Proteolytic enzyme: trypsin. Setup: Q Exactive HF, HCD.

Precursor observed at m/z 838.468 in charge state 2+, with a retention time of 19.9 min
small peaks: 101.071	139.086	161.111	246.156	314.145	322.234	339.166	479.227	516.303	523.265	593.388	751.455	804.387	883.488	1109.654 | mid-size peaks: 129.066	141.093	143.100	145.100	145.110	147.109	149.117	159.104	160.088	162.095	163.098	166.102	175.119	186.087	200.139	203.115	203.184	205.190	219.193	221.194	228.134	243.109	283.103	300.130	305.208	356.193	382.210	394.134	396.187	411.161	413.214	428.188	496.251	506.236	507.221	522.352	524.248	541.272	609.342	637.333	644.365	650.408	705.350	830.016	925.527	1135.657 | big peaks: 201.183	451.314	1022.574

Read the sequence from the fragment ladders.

The 2+ precursor at m/z 838.468 corresponds to a neutral mass of 1674.921 Da.

y ions: C-terminus first, starting mass water plus a proton (19.018):
y1 451.314: +432.296 = K(+304.21)
y2 522.352: +71.038 = A
y3 593.388: +71.036 = A
y4 650.408: +57.020 = G
y5 751.455: +101.047 = T
y7 925.527: +174.072 = maybe S + S
y8 1022.574: +97.047 = P
y9 1135.657: +113.083 = L/I
Last y ion to MH+: 540.27 = a gap, not read here

b ions, from the N-terminus, starting at a proton (1.007):
b? 129.066: +128.059 = maybe Q, or A + G; order not shown
b? 186.087: +57.021 = G
b? 314.145: +128.058 = Q
b? 428.188: +114.043 = N
b? 541.272: +113.084 = L/I

Together the steps give [128.059 Da]GQNLLP[174.072 Da]TGAAK[iTRAQ8plex], with each open stretch written as its mass. I and L are not distinguished.

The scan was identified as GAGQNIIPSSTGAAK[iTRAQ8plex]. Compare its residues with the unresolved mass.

The gap of 128.059 is GA, calculated 128.059.
The gap of 174.072 is SS, calculated 174.064.
The peptide's calculated mass is 1674.921 Da.

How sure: firm, 99%
Interpreted peaks: 451.31 = y1 | 522.35 = y2 | 593.39 = y3 | 650.41 = y4 | 751.46 = y5 | 925.53 = y7 | 1022.57 = y8 | 1135.66 = y9 | 129.07 = b2 | 186.09 = b3 | 314.15 = b4 | 428.19 = b5 | 541.27 = b6 | 411.16 = b5-NH3 | 523.27 = b6-H2O | 524.25 = b6-NH3 | 637.33 = b7-NH3 | 101.07 = a2 | 300.13 = int. GQN | 356.19 = int. QNI | 413.21 = int. GQNI